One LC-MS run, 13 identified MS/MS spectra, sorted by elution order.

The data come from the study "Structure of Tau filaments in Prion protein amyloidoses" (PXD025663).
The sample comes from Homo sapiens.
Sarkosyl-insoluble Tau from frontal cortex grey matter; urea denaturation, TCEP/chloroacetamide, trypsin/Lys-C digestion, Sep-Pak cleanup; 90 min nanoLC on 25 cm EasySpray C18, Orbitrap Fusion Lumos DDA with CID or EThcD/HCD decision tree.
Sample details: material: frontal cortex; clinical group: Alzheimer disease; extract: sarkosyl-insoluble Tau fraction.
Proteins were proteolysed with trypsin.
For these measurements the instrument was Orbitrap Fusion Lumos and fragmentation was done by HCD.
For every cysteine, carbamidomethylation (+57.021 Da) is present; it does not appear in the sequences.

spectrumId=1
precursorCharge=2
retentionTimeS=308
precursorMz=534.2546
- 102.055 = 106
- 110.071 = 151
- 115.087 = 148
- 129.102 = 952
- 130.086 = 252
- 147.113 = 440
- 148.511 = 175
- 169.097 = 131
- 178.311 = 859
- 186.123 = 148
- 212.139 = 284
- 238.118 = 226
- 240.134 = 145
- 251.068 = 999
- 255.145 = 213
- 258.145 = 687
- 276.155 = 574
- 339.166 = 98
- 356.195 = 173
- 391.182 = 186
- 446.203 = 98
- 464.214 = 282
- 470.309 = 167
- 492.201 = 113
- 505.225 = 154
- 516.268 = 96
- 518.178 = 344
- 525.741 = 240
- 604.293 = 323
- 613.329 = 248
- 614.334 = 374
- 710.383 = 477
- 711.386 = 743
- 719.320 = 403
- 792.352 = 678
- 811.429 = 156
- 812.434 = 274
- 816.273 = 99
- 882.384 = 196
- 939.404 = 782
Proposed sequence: KGYN(+0.98)VNDEK (confidence 0.99)
PTMs: deamidation on N4; Molecular formula: C45H70N12O18; Calculated monoisotopic mass: 1066.4931 Da; Matched intensity: 51%; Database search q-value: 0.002; Species: Homo sapiens
Explained peaks: 102.055 -> imm. E; 129.102 -> y1-H2O; 130.086 -> y1-NH3; 147.113 -> y1; 169.097 -> b2-NH3; 186.123 -> b2; 258.145 -> y2-H2O; 276.155 -> y2; 339.166 -> b6++; 391.182 -> y3; 446.203 -> b4-H2O; 464.214 -> b4; 505.225 -> y4; 525.741 -> prec-NH3++; 604.293 -> y5; 719.320 -> y6; 792.352 -> b7; 882.384 -> y7; 939.404 -> y8

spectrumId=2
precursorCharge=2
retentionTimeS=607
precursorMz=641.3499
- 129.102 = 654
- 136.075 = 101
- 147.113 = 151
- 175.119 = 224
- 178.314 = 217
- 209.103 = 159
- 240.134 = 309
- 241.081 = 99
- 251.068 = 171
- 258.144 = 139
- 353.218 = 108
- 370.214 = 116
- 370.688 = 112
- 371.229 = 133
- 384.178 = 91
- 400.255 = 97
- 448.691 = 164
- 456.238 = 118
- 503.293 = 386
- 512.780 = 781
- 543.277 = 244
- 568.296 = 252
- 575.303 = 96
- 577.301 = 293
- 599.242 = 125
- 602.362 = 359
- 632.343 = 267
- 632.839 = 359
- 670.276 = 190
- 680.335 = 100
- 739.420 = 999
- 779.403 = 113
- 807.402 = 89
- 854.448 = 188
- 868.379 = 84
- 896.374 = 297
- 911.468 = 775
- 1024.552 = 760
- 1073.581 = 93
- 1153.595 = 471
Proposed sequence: KELGDHVTNLR (confidence 0.99)
PTMs: none; Molecular formula: C54H92N18O18; Calculated monoisotopic mass: 1280.6837 Da; Matched intensity: 71%; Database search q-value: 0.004; Species: Homo sapiens
Explained peaks: 175.119 -> y1; 240.134 -> b2-H2O; 258.144 -> b2; 353.218 -> b3-H2O; 370.214 -> y6++; 371.229 -> b3; 456.238 -> y8++; 503.293 -> y4; 512.780 -> y9++; 543.277 -> b5; 568.296 -> y10-H2O++; 577.301 -> y10++; 602.362 -> y5; 632.343 -> prec-H2O++; 632.839 -> prec-NH3++; 680.335 -> b6; 739.420 -> y6; 779.403 -> b7; 854.448 -> y7; 911.468 -> y8; 1024.552 -> y9; 1153.595 -> y10

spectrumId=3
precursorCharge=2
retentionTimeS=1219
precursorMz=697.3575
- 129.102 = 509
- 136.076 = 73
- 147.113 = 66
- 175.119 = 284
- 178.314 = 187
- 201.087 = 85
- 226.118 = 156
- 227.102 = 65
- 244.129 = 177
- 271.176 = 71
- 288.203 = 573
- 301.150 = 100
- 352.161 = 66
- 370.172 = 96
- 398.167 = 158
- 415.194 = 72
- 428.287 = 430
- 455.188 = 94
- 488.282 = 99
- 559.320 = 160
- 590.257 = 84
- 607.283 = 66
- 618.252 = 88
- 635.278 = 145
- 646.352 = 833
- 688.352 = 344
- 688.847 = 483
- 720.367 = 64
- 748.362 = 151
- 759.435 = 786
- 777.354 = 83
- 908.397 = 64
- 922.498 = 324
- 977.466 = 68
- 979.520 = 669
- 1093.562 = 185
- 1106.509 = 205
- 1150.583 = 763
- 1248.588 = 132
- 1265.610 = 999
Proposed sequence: KDGNGYISAAELR (confidence 0.99)
PTMs: none; Molecular formula: C59H96N18O21; Calculated monoisotopic mass: 1392.6997 Da; Matched intensity: 84%; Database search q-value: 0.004; Species: Homo sapiens
Explained peaks: 136.076 -> imm. Y; 175.119 -> y1; 201.087 -> AE internal; 226.118 -> b2-H2O; 227.102 -> b2-NH3; 244.129 -> b2; 271.176 -> y2-NH3; 288.203 -> y2; 301.150 -> b3; 398.167 -> b4-NH3; 415.194 -> b4; 455.188 -> b5-NH3; 488.282 -> y4; 559.320 -> y5; 607.283 -> a6; 618.252 -> b6-NH3; 635.278 -> b6; 646.352 -> y6; 688.352 -> prec-H2O++; 688.847 -> prec-NH3++; 720.367 -> a7; 748.362 -> b7; 759.435 -> y7; 922.498 -> y8; 977.466 -> b10; 979.520 -> y9; 1093.562 -> y10; 1106.509 -> b11; 1150.583 -> y11; 1248.588 -> y12-NH3; 1265.610 -> y12

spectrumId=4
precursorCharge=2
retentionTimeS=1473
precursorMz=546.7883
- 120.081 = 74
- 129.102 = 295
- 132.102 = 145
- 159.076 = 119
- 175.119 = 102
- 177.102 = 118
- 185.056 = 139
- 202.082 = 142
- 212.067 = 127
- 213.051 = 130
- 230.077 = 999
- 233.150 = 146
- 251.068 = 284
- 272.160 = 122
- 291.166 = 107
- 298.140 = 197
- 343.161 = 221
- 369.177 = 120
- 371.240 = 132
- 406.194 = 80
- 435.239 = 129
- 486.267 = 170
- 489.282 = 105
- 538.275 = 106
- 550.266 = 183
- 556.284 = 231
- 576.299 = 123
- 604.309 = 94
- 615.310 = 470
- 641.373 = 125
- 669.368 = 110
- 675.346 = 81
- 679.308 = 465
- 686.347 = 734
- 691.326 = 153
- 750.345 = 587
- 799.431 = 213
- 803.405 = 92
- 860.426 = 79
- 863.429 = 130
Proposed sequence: GFKGVDAQGTL (confidence 0.95)
PTMs: none; Molecular formula: C48H77N13O16; Calculated monoisotopic mass: 1091.5611 Da; Matched intensity: 17%; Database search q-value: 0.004; Species: Homo sapiens
Explained peaks: 120.081 -> imm. F; 132.102 -> y1; 177.102 -> a2; 233.150 -> y2; 272.160 -> y3-H2O; 343.161 -> GVDA internal; 489.282 -> b5; 538.275 -> prec-NH3++; 604.309 -> b6; 675.346 -> b7; 803.405 -> b8; 860.426 -> b9

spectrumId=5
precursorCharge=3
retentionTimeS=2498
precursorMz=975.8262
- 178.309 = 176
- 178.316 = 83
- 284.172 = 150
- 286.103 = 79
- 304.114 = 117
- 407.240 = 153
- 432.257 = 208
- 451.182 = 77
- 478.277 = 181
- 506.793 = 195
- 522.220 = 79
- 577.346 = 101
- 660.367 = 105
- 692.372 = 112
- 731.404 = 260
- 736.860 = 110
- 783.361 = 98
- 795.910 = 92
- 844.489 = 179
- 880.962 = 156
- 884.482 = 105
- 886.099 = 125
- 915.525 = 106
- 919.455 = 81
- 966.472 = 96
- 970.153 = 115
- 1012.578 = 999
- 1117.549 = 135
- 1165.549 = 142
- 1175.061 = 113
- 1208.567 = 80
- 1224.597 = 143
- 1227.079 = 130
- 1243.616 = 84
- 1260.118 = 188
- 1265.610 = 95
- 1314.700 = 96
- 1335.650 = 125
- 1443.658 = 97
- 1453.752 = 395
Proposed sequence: AVVHAVDGTAEN(+0.98)GIHPLSSSEVDELIHK (confidence 0.90)
PTMs: deamidation on N12; Molecular formula: C126H201N35O45; Calculated monoisotopic mass: 2924.4516 Da; Matched intensity: 47%; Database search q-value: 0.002; Species: Homo sapiens
Explained peaks: 284.172 -> y2; 286.103 -> SSE-H2O internal; 304.114 -> SSE internal; 407.240 -> b4; 478.277 -> b5; 577.346 -> b6; 692.372 -> b7; 736.860 -> b15++; 795.910 -> y14++; 880.962 -> y16++; 886.099 -> y25+++; 970.153 -> prec-NH3+++; 1117.549 -> y21++; 1165.549 -> b12; 1175.061 -> y22++; 1208.567 -> b24++; 1224.597 -> y23++; 1243.616 -> y11; 1260.118 -> y24++; 1335.650 -> b14; 1453.752 -> y13

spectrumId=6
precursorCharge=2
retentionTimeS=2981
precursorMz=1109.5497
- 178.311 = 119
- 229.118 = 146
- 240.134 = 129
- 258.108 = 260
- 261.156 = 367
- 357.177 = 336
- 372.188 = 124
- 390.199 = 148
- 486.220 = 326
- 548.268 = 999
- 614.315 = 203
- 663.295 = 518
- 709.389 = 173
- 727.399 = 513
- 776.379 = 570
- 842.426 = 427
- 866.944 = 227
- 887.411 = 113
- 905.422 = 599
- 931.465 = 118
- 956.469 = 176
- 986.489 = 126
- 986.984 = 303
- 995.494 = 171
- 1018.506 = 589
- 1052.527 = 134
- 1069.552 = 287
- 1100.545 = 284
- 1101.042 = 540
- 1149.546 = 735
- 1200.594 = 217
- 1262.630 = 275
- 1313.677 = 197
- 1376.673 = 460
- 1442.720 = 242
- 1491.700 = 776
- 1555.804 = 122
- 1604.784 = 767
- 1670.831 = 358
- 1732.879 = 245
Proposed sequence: VEQEKLDNLMLELDGTENK (confidence 0.99)
PTMs: none; Molecular formula: C93H156N24O36S; Calculated monoisotopic mass: 2217.0835 Da; Matched intensity: 98%; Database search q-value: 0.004; Species: Homo sapiens
Explained peaks: 229.118 -> b2; 258.108 -> EQ internal; 261.156 -> y2; 357.177 -> b3; 372.188 -> y3-H2O; 390.199 -> y3; 486.220 -> b4; 548.268 -> y5; 614.315 -> b5; 663.295 -> y6; 709.389 -> b6-H2O; 727.399 -> b6; 776.379 -> y7; 842.426 -> b7; 866.944 -> y15++; 887.411 -> y8-H2O; 905.422 -> y8; 931.465 -> y16++; 956.469 -> b8; 986.489 -> y17-H2O++; 986.984 -> y17-NH3++; 995.494 -> y17++; 1018.506 -> y9; 1052.527 -> b9-NH3; 1069.552 -> b9; 1100.545 -> prec-H2O++; 1101.042 -> prec-NH3++; 1149.546 -> y10; 1200.594 -> b10; 1262.630 -> y11; 1313.677 -> b11; 1376.673 -> y12; 1442.720 -> b12; 1491.700 -> y13; 1555.804 -> b13; 1604.784 -> y14; 1670.831 -> b14; 1732.879 -> y15

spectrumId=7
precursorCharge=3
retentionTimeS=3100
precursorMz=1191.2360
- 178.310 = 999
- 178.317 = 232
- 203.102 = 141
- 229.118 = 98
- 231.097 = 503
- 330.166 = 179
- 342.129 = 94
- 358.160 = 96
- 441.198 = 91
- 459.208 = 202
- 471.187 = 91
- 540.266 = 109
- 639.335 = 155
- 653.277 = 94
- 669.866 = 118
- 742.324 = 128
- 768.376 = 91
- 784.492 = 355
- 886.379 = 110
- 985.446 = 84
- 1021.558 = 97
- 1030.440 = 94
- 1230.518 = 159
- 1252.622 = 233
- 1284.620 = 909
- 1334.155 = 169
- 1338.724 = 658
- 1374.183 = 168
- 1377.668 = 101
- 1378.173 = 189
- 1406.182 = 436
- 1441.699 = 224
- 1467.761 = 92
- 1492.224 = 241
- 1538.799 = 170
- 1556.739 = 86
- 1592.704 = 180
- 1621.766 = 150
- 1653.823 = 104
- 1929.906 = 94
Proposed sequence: TEVEETAGSVPAEELVEM(+15.99)DAEPQEAEPAKELVK at M+1 (confidence 0.85)
PTMs: oxidation on M18; Molecular formula: C151H244N36O61S; Calculated monoisotopic mass: 3569.6818 Da; Matched intensity: 73%; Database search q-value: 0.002; Species: Homo sapiens
Explained peaks: 203.102 -> a2; 229.118 -> EV internal; 231.097 -> b2; 330.166 -> b3; 358.160 -> EVE internal; 441.198 -> b4-H2O; 459.208 -> b4; 540.266 -> PAEEL internal; 639.335 -> PAEELV internal; 669.866 -> y12++; 742.324 -> b7-H2O; 784.492 -> y7; 886.379 -> b9-H2O; 985.446 -> b10-H2O; 1252.622 -> y23-CH4SO++; 1284.620 -> y23++; 1334.155 -> y24++; 1338.724 -> y12; 1374.183 -> y26-CH4SO++; 1377.668 -> y25++; 1378.173 -> y25++ M+1; 1406.182 -> y26++; 1441.699 -> y27++; 1467.761 -> y13; 1492.224 -> y28++; 1538.799 -> y14; 1556.739 -> y29++; 1653.823 -> y15; 1929.906 -> y17

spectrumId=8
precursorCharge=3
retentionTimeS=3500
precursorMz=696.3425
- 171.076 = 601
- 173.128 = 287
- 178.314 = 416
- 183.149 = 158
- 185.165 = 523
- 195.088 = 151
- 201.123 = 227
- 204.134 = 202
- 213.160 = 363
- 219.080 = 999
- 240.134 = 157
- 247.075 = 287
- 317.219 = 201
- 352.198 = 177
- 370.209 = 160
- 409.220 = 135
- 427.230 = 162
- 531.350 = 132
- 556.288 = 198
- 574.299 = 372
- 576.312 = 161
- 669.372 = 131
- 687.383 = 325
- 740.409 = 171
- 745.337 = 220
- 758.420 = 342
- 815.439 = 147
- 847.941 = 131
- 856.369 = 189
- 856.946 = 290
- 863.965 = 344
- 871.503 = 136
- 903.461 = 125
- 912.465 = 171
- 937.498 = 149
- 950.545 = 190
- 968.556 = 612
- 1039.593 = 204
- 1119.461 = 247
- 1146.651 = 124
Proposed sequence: DMQGTEEEKAPLALFGHTL (confidence 0.99)
PTMs: none; Molecular formula: C91H143N23O31S; Calculated monoisotopic mass: 2086.0041 Da; Matched intensity: 54%; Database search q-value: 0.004; Species: Homo sapiens
Explained peaks: 195.088 -> GH internal; 219.080 -> a2; 247.075 -> b2; 352.198 -> y3-H2O; 370.209 -> y3; 409.220 -> y4-H2O; 427.230 -> y4; 556.288 -> y5-H2O; 574.299 -> y5; 669.372 -> y6-H2O; 687.383 -> y6; 740.409 -> y7-H2O; 758.420 -> y7; 847.941 -> y16-H2O++; 856.946 -> y16++; 871.503 -> y8; 912.465 -> y17-NH3++; 950.545 -> y9-H2O; 968.556 -> y9; 1039.593 -> y10; 1119.461 -> b10

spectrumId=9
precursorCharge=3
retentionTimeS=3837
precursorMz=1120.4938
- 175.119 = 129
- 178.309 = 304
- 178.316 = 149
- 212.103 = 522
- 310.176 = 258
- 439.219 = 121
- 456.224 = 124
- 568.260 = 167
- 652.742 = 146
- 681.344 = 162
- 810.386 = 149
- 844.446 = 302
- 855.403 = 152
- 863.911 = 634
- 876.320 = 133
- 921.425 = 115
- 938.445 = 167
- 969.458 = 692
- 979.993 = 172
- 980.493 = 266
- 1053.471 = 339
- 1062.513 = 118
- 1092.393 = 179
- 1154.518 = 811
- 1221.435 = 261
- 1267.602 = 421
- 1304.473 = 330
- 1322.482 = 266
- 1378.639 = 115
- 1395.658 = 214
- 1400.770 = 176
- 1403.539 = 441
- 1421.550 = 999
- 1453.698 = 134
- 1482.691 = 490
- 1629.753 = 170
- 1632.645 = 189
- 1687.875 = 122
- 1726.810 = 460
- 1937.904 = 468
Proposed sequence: GDEDTKDDSEETVPNPFSQLTDQELEEYK at M+1 (confidence 0.99)
PTMs: none; Molecular formula: C141H212N34O61; Calculated monoisotopic mass: 3357.4532 Da; Matched intensity: 84%; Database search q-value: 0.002; Species: Homo sapiens
Explained peaks: 212.103 -> PN internal; 310.176 -> y2; 439.219 -> y3; 456.224 -> PNPF internal; 568.260 -> y4; 652.742 -> b12-H2O++; 681.344 -> y5; 810.386 -> y6; 855.403 -> y14-NH3++; 863.911 -> y14++; 876.320 -> b8; 921.425 -> y7-NH3; 938.445 -> y7; 969.458 -> y16++; 1053.471 -> y8; 1092.393 -> b10; 1154.518 -> y9; 1221.435 -> b11; 1267.602 -> y10; 1304.473 -> b12-H2O; 1322.482 -> b12; 1378.639 -> y11-NH3; 1395.658 -> y11; 1403.539 -> b13-H2O; 1421.550 -> b13; 1482.691 -> y12; 1629.753 -> y13; 1632.645 -> b15; 1726.810 -> y14; 1937.904 -> y16

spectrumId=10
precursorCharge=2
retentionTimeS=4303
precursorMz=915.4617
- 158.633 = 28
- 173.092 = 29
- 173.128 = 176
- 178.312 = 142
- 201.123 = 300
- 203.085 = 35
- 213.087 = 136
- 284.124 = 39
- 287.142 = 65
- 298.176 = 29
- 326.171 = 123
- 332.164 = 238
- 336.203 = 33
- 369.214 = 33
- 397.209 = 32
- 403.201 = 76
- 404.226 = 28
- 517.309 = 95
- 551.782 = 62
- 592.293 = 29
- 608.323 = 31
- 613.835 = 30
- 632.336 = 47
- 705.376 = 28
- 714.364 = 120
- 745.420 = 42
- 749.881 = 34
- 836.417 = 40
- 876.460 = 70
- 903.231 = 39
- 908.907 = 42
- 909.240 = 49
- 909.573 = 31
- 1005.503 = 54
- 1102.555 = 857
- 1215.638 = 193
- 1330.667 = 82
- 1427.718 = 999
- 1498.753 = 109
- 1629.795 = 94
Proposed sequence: TVMAPDLPEMLDLAGTR (confidence 0.99)
PTMs: none; Molecular formula: C78H132N20O26S2; Calculated monoisotopic mass: 1828.9063 Da; Matched intensity: 86%; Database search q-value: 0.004; Species: Homo sapiens
Explained peaks: 173.128 -> a2; 201.123 -> b2; 203.085 -> MA internal; 213.087 -> PD internal; 284.124 -> APD internal; 326.171 -> PDL internal; 332.164 -> b3; 397.209 -> APDL internal; 403.201 -> b4; 404.226 -> y4; 517.309 -> y5; 551.782 -> y10++; 608.323 -> y11++; 632.336 -> y6; 714.364 -> y13++; 745.420 -> y7; 749.881 -> y14++; 876.460 -> y8; 1005.503 -> y9; 1102.555 -> y10; 1215.638 -> y11; 1330.667 -> y12; 1427.718 -> y13; 1498.753 -> y14; 1629.795 -> y15

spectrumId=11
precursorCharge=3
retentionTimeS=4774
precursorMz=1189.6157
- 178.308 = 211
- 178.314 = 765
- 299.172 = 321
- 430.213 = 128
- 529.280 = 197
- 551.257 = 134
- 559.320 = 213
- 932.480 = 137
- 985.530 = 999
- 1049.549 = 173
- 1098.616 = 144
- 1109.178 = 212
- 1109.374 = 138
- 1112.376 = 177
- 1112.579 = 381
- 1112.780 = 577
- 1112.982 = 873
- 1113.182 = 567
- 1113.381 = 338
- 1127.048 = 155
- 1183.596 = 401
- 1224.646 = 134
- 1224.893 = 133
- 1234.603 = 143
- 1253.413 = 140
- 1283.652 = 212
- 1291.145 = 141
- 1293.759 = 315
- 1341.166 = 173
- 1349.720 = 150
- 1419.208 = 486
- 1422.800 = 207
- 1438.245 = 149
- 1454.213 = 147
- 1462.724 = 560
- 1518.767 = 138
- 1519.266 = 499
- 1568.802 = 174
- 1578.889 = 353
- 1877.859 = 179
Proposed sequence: LGQMVLSGVDTVLGKSEEWADN(+0.98)HLPLTDAELAR at M+1 (confidence 0.90)
PTMs: deamidation on N22; Molecular formula: C155H249N41O53S; Calculated monoisotopic mass: 3564.7770 Da; Matched intensity: 45%; Species: Homo sapiens
Explained peaks: 299.172 -> b3; 430.213 -> b4; 529.280 -> b5; 559.320 -> y5; 985.530 -> y9; 1098.616 -> y10; 1127.048 -> y20++; 1183.596 -> y21++; 1234.603 -> b23++; 1283.652 -> y23++; 1291.145 -> b24++; 1341.166 -> y24++; 1419.208 -> y26++; 1454.213 -> y27-NH3++; 1462.724 -> y27++; 1518.767 -> y14-H2O; 1519.266 -> y28++; 1568.802 -> y29++

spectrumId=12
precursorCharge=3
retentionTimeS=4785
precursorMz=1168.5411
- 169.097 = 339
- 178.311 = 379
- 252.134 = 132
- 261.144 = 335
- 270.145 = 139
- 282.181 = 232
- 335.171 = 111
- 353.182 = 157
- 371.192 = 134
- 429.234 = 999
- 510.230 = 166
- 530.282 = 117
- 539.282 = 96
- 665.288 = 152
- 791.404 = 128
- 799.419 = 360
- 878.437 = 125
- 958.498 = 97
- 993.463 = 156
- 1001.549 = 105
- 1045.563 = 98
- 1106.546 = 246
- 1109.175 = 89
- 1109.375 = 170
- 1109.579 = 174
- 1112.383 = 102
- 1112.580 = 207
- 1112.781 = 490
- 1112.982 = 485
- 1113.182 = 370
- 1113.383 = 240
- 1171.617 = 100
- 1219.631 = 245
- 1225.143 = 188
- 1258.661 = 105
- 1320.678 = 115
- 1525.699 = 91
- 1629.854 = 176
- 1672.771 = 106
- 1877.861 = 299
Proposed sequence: GHDLSPLASDILTNTSGSMDEGDDYLPATTPALE (confidence 0.90)
PTMs: none; Molecular formula: C148H231N37O59S; Calculated monoisotopic mass: 3502.5934 Da; Matched intensity: 44%; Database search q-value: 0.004; Species: Homo sapiens
Explained peaks: 252.134 -> PAT-H2O internal; 261.144 -> y2; 270.145 -> PAT internal; 282.181 -> PLA internal; 371.192 -> PATT internal; 429.234 -> y4; 510.230 -> b5; 530.282 -> y5; 539.282 -> PATTPA internal; 791.404 -> b8; 799.419 -> y8; 878.437 -> b9; 993.463 -> b10; 1106.546 -> b11; 1219.631 -> b12; 1320.678 -> b13

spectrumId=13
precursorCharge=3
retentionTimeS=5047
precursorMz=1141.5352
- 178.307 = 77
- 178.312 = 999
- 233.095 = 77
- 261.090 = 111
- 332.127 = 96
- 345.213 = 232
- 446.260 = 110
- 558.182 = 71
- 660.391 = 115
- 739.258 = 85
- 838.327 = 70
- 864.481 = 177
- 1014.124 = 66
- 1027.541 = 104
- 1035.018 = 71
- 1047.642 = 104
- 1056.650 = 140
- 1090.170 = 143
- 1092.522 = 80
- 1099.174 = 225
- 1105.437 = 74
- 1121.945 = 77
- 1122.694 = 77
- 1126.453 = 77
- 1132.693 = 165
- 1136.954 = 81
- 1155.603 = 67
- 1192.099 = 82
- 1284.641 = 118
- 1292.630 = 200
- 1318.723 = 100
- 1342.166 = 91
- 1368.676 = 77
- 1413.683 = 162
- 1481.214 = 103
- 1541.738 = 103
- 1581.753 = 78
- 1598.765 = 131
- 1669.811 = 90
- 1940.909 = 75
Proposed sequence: MEAEDYVMAVVDKAAEAGGAEEQYGFLTTPTK at M+1 (confidence 0.99)
PTMs: none; Molecular formula: C149H229N35O53S2; Calculated monoisotopic mass: 3420.5741 Da; Matched intensity: 51%; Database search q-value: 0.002; Species: Homo sapiens
Explained peaks: 233.095 -> a2; 261.090 -> b2; 332.127 -> b3; 345.213 -> y3; 446.260 -> y4; 558.182 -> b5-H2O; 660.391 -> y6; 739.258 -> b6; 838.327 -> b7; 864.481 -> y8; 1027.541 -> y9; 1035.018 -> y20++; 1092.522 -> y21++; 1155.603 -> y10; 1284.641 -> y11; 1292.630 -> y25++; 1342.166 -> y26++; 1413.683 -> y12; 1481.214 -> y28++; 1541.738 -> y14; 1581.753 -> y15-NH3; 1598.765 -> y15; 1669.811 -> y16; 1940.909 -> y19